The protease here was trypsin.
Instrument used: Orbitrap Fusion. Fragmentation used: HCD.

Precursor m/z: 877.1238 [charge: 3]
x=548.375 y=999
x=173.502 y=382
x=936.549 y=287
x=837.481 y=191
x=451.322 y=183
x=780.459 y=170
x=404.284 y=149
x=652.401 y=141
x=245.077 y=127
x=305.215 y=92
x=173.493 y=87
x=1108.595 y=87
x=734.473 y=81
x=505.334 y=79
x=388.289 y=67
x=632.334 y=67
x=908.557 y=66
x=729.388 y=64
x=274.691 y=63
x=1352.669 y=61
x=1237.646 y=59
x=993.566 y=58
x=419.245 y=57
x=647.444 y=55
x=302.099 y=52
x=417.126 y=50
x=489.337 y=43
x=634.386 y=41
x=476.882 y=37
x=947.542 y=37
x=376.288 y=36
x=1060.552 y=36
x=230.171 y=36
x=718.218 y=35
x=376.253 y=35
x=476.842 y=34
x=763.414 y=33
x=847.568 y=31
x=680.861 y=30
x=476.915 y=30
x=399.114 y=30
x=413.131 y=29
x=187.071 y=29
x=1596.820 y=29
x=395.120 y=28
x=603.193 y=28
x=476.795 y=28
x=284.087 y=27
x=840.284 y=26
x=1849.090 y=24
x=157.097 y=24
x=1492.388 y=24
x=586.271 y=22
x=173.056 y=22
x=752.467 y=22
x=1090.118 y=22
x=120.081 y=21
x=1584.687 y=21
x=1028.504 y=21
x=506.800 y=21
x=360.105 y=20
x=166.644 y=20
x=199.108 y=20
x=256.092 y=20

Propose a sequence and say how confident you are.
- (tmtpro)-VTFQGVGDEDGEDEISVPK(tmtpro), probability 99%

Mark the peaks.
* 451.322 = y1+
* 548.375 = y2+
* 274.691 = y2++
* 647.444 = y3+
* 734.473 = y4+
* 404.284 = b1+
* 505.334 = b2+
* 652.401 = b3+
* 780.459 = b4+
* 837.481 = b5+
* 936.549 = b6+
* 993.566 = b7+
* 1108.595 = b8+
* 1237.646 = b9+
* 1352.669 = b10+
* 634.386 = b3-H2O+
* 376.288 = a1+
* 752.467 = a4+
* 908.557 = a6+
* 157.097 = GV internal
* 173.056 = GD internal
* 187.071 = GE internal
* 245.077 = DE internal
* 284.087 = GDE-H2O internal
* 302.099 = GDE internal
* 360.105 = DED internal
* 417.126 = GDED internal
* 120.081 = imm(F)
* 305.215 = whole tag